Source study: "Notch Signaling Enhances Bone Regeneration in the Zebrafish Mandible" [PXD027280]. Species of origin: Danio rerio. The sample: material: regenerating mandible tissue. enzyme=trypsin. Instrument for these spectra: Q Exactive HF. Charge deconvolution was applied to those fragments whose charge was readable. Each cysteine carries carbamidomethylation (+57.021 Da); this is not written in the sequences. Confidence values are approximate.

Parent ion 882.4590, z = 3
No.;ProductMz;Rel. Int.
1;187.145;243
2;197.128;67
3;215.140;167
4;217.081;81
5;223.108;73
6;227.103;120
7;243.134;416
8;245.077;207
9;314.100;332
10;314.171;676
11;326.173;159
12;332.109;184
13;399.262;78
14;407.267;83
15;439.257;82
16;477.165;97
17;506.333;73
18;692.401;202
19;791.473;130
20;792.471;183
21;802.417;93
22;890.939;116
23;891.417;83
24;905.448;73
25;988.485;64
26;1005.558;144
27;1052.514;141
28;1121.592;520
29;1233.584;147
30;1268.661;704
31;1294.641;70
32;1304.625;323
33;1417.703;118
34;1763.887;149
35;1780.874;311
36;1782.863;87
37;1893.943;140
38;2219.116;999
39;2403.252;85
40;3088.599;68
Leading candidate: IEALPVELPEHIASASFETFAFAR, 90%
Modifications: none
Chemical formula: C123H185N29O36
Calculated monoisotopic mass: 2644.3537 Da
Precursor error: +0.6 ppm
Cleavages seen: 9 of 23
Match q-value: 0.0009
Order not fixed by the main ion series: I1-E2, P5-E7, P9-H11, S14-S16, F17-R24
Ions assigned: 988.49: y8+; 1233.58: y11+; 1304.63: y12+; 1417.70: y13+; 1780.87: y16+; 890.94: y16++; 1893.94: y17+; 2219.12: y20+; 2403.25: y22+; 243.13: b2+; 314.17: b3+; 1052.51: y19-H2O++; 215.14: a2+; 197.13: PV internal; 227.10: PE internal; 326.17: PVE internal; 439.26: LPVE internal